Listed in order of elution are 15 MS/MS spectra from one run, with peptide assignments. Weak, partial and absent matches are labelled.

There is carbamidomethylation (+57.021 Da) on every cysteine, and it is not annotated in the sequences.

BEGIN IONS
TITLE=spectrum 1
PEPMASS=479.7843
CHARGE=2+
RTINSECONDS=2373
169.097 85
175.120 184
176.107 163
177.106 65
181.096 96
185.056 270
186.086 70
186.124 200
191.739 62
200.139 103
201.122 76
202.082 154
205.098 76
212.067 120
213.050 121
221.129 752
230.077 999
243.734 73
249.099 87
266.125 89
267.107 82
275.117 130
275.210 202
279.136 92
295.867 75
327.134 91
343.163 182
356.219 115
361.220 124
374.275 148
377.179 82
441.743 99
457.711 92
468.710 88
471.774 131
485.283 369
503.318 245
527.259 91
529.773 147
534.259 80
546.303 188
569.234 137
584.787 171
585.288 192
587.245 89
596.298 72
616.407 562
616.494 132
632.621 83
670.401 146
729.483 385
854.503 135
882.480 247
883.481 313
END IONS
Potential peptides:
- DNLLEVKK [98%]
Molecular formula: C42H75N11O14
Monoisotopic mass: 957.5495 Da
Assigned peaks:
a2 202.08
b2-H2O 212.07
b2-NH3 213.05
b2 230.08
y2 275.21
b3 343.16
internal-LLE 356.22
y3 374.28
y4 503.32
b5 585.29
y5 616.41
y6 729.48

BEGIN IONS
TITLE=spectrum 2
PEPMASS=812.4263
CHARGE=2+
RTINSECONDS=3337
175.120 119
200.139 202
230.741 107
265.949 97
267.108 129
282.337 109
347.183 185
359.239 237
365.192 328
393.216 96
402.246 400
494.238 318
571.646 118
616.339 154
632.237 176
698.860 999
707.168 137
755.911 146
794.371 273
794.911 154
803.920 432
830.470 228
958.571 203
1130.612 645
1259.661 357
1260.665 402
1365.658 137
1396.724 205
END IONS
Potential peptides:
- NIHEGDKTLVDLNR [99%]
Molecular formula: C68H114N22O24
Monoisotopic mass: 1622.8376 Da
Assigned peaks:
y1 175.12
a2 200.14
internal-HE 267.11
b3-H2O 347.18
b3 365.19
y3 402.25
b4 494.24
y5 616.34
y12^2 698.86
b7 794.37
parent-NH3^2 803.92
y7 830.47
y8 958.57
y10 1130.61
y11 1259.66
y11 iso1 1260.67
y12 1396.72

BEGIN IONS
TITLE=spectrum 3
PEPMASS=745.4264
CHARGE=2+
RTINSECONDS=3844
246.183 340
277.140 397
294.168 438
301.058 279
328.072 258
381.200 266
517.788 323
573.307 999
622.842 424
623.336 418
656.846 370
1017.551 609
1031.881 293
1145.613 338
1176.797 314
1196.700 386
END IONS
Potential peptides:
- HRPIEIVGDQVVK [90%]
Molecular formula: C66H112N20O19
Monoisotopic mass: 1488.8413 Da
Assigned peaks:
y2 246.18
b2-NH3 277.14
b2 294.17
b10^2 573.31
b11^2 622.84
b9 1017.55
b10 1145.61
y11 1196.70

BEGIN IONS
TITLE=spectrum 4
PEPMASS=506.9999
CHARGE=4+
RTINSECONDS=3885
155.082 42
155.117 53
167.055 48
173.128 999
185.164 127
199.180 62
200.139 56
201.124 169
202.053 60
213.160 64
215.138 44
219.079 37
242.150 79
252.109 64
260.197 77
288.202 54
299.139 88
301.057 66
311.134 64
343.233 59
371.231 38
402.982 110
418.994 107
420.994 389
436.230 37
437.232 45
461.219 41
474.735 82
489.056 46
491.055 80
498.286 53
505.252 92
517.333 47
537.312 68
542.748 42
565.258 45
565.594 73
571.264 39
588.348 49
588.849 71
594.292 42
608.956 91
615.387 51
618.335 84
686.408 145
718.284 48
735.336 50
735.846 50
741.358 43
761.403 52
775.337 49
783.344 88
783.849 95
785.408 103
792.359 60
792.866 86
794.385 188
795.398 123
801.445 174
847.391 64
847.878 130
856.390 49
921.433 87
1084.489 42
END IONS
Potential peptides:
- TVIQNHTFYCEDKELK [99%]
Molecular formula: C89H137N23O29S
Monoisotopic mass: 2023.9673 Da
Assigned peaks:
a2 173.13
b2 201.12
y2 260.20
y3-H2O 371.23
y7^2 461.22
y4 517.33
y8^2 542.75
y13^3 571.26
y14^3 608.96
y11^2 735.34
y6 761.40
y12-H2O^2 783.34
y12-NH3^2 783.85
y12^2 792.36
y12^2 iso1 792.87
y13-H2O^2 847.39
y13-NH3^2 847.88
y13^2 856.39
y7 921.43
y8 1084.49

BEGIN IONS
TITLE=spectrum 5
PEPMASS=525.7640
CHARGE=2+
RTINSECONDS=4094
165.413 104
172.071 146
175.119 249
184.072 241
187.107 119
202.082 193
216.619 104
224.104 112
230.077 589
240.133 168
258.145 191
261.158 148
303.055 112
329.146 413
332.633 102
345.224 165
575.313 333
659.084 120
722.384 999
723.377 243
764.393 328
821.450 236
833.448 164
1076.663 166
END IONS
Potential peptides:
- DNVGKENFK [90%]
Molecular formula: C45H71N13O16
Monoisotopic mass: 1049.5142 Da
Assigned peaks:
a2 202.08
b2 230.08
internal-KE-H2O 240.13
internal-KE 258.15
b3 329.15
y6 722.38
y7 821.45

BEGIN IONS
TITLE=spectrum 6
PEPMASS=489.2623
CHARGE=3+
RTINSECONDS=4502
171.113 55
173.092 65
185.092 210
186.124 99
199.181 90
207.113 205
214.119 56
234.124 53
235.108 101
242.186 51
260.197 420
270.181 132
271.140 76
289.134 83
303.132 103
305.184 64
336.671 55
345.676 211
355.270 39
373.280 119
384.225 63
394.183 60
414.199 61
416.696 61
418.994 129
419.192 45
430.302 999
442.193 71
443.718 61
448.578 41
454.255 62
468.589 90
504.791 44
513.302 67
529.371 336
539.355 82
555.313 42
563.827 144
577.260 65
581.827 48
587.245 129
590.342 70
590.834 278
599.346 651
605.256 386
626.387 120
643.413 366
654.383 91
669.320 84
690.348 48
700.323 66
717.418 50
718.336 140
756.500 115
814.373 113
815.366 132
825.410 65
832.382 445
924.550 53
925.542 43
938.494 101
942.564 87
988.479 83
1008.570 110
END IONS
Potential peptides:
- IGIFDSGAGGMTVLK [60%]
Assigned peaks:
b2 171.11
y2-H2O 242.19
y2 260.20
b7 690.35

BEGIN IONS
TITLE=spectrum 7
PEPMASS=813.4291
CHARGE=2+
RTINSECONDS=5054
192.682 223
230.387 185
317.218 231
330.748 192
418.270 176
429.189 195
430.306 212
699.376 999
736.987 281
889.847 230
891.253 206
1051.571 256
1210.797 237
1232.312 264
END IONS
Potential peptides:
- LDPERNNELDLGIK [60%]
Assigned peaks:
y3 317.22
y4 430.31
y12^2 699.38

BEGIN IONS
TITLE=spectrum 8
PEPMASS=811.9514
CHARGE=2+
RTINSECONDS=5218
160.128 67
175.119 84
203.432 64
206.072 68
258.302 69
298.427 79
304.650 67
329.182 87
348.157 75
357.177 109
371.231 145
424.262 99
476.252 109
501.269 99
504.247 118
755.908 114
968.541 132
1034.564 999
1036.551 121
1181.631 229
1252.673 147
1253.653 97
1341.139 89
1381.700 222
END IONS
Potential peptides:
- IKEAFPTTYGVIQR [90%]
Molecular formula: C75H119N19O21
Monoisotopic mass: 1621.8828 Da
Assigned peaks:
y1 175.12
internal-KEA 329.18
internal-EAF 348.16
b3 371.23
b4-H2O 424.26
internal-KEAF 476.25
y9 1034.56
y10 1181.63
y11 1252.67
y12 1381.70

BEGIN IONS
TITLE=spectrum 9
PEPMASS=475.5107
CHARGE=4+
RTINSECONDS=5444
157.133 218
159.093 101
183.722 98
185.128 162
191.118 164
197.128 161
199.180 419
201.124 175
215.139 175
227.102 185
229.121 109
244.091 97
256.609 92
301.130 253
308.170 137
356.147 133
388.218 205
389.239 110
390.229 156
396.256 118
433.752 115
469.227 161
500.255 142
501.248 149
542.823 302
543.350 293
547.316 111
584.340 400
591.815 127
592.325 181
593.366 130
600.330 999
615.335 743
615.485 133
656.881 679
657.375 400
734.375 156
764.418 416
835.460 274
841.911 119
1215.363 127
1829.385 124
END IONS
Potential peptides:
- YHSLVIDKNTLPEELK [90%]
Molecular formula: C86H139N21O27
Monoisotopic mass: 1898.0149 Da
Assigned peaks:
b2 301.13
y5^2 308.17
y3 389.24
b4 501.25
y5 615.34

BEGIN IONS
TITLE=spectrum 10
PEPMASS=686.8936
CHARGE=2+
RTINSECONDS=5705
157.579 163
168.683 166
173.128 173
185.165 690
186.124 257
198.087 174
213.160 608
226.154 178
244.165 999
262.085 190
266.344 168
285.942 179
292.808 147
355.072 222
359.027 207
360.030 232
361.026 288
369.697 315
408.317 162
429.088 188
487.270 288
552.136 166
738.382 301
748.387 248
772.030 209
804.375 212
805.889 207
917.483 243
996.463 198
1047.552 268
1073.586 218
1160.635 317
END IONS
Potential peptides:
- VIINGKEFDIPK [90%]
Molecular formula: C64H105N15O18
Monoisotopic mass: 1371.7762 Da
Assigned peaks:
a2 185.17
b2 213.16
y2-H2O 226.15
y2 244.17
y6 748.39
y9 1047.55
y10 1160.64

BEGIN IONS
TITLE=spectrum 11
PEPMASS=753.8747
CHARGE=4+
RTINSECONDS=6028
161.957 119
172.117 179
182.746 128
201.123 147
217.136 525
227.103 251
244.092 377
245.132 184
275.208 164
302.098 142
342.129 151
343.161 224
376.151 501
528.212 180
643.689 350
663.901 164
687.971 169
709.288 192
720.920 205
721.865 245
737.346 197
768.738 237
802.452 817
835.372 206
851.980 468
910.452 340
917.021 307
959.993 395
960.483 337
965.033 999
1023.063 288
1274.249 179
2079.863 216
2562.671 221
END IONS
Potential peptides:
- MIADDYPYDPEVYNGQRPAASTAVIKK [90%]
Molecular formula: C134H206N34O43S
Monoisotopic mass: 3011.4699 Da
Assigned peaks:
a2 217.14
internal-PE 227.10
b2 245.13
y2 275.21
internal-ADD 302.10
internal-DPE 342.13
internal-DYP 376.15
b5-H2O 528.21
y18^3 643.69
y13^2 663.90
b6 709.29
y14^2 720.92
y21^3 768.74
y15^2 802.45
y16^2 851.98
y18^2 965.03

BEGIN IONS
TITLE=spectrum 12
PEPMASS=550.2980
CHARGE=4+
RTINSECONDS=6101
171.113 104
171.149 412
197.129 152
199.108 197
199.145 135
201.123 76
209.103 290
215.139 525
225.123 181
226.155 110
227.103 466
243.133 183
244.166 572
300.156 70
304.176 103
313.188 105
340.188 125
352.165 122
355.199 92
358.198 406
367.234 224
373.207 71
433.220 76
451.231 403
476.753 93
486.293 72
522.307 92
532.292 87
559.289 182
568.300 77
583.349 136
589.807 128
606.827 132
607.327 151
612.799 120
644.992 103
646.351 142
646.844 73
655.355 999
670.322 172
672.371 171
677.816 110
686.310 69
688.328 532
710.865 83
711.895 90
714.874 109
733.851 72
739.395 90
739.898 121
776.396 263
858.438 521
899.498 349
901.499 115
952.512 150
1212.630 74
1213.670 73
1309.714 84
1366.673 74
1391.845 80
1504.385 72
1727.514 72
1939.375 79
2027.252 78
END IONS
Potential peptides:
- HALEVPELPPSTDKTPKPEL [90%]
Molecular formula: C99H160N24O32
Monoisotopic mass: 2197.1630 Da
Assigned peaks:
b2 209.10
y2-H2O 243.13
b3-H2O 304.18
y3-H2O 340.19
internal-KPE 355.20
y3 358.20
b4-H2O 433.22
b4 451.23
y4 486.29
b5-H2O 532.29
y5 583.35
y11^2 606.83
y11^2 iso1 607.33
y12-H2O^2 646.35
y12-NH3^2 646.84
y12^2 655.36
y13^2 711.90
b7 776.40
y12 1309.71
Likely interfering peptide: VVNIWLEPK (2+), giving b2 199.15, y2 244.17, b3 313.19, y3 373.21, y5 672.37, y7 899.50

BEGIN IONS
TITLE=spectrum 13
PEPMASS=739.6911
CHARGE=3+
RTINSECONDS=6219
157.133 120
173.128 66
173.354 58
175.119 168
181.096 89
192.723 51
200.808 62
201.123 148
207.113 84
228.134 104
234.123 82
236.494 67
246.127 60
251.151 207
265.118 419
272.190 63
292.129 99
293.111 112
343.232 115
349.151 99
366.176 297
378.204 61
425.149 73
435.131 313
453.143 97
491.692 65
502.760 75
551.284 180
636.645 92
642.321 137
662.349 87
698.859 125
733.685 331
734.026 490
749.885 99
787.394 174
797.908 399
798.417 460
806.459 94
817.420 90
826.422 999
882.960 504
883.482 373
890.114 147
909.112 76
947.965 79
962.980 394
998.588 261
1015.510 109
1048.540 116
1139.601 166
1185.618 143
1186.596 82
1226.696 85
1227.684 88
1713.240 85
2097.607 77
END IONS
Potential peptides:
- EYCLGPTHEEEITDLVRR [90%]
Molecular formula: C94H149N27O33S
Monoisotopic mass: 2216.0532 Da
Assigned peaks:
y1 175.12
a2 265.12
y4^2 272.19
b2 293.11
a3 425.15
b3-H2O 435.13
b3 453.14
y16^3 642.32
y11^2 698.86
parent-H2O^3 733.69
y13^2 797.91
y14-H2O^2 817.42
y14^2 826.42
y15^2 882.96
y16^2 962.98

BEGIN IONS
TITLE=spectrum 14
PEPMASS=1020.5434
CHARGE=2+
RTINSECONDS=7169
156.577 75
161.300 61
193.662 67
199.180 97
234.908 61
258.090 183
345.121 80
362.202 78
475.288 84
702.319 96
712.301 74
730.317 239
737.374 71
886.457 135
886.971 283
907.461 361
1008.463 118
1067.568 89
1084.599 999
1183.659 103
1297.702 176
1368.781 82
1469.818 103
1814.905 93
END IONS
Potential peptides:
- IIPCSTANVPLDANVLNTK [90%]
Molecular formula: C88H150N24O29S
Monoisotopic mass: 2039.0721 Da
Assigned peaks:
a2 199.18
internal-PC 258.09
internal-PCS 345.12
y3 362.20
y4 475.29
y17^2 907.46
y10-NH3 1067.57
y10 1084.60
y11 1183.66
y12 1297.70
y14 1469.82

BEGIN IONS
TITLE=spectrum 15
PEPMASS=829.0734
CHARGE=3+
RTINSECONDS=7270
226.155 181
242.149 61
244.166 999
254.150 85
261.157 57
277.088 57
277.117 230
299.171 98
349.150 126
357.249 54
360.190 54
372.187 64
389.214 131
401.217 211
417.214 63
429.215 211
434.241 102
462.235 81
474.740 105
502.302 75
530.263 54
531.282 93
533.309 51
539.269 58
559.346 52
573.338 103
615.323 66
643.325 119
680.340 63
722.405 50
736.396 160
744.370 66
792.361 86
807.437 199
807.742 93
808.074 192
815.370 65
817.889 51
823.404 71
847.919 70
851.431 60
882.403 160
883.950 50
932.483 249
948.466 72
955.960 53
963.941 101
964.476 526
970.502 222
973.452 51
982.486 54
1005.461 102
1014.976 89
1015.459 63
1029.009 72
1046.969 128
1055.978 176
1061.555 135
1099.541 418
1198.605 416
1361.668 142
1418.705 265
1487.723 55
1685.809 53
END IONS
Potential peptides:
- (pyro)-QGIFEPHRLPAEEM(ox)EYTTLPK [99%]
Molecular formula: C112H169N27O35S
Monoisotopic mass: 2484.1995 Da
Assigned peaks:
y2-H2O 226.16
y2 244.17
a3 254.15
internal-FE 277.12
y3 357.25
a4 401.22
b4 429.22
b8^2 474.74
b9^2 531.28
y5 559.35
b11^2 615.32
y6 722.41
b13^2 744.37
b7 792.36
parent-CH4SO^3 807.74
parent-CH4SO^3 iso1 808.07
b14^2 817.89
parent-NH3^3 823.40
b15^2 882.40
y16-CH4SO^2 932.48
b8 948.47
y16-NH3^2 955.96
b16^2 963.94
y16^2 964.48
b17-H2O^2 1005.46
y17^2 1029.01
b18-H2O^2 1055.98
b9 1061.56
b13 1487.72

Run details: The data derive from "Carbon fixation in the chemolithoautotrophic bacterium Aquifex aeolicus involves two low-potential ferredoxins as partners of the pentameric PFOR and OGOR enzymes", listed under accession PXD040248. The analysed material came from Aquifex aeolicus. The digesting enzyme was trypsin. MS2 spectra: HCD, acquired on Q Exactive.